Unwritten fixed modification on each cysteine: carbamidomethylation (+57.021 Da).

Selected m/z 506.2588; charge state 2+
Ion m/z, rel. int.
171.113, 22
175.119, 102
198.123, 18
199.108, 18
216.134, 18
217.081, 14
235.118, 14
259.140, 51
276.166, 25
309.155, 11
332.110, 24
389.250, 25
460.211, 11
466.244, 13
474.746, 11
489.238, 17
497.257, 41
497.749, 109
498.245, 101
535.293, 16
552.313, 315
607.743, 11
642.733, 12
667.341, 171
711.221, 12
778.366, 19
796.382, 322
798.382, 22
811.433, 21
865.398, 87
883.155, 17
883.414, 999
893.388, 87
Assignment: KSEDYLTR [almost certain]
Mods: none | Elemental formula: C43H70N12O16 | Calculated mass: 1010.5033 Da | Precursor mass error: -0.2 ppm | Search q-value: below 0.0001 | From protein: Small ribosomal subunit protein uS9 (rpsI, Q6MQH4) | Protein positions: 36-43 | Measured neutral mass: 1010.503 Da | Stretches of unproven order: none
Peak annotations: y1 = 175.119, b2-H2O = 198.123, b2-NH3 = 199.108, b2 = 216.134, int. SE = 217.081, y2-NH3 = 259.140, y2 = 276.166, int. SED = 332.110, y3 = 389.250, p-H2O^2+ = 497.257, p-NH3^2+ = 497.749, y4 = 552.313, y5 = 667.341, y6-H2O = 778.366, y6 = 796.382, y7-H2O = 865.398, y7 = 883.414

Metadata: Sample details: organism: Bdellovibrio bacteriovorus; material: cells; extract: whole cell extract; method: Q Exactive, HCD, 120 min gradient. Protein cleavage by trypsin. Acquired with HCD fragmentation.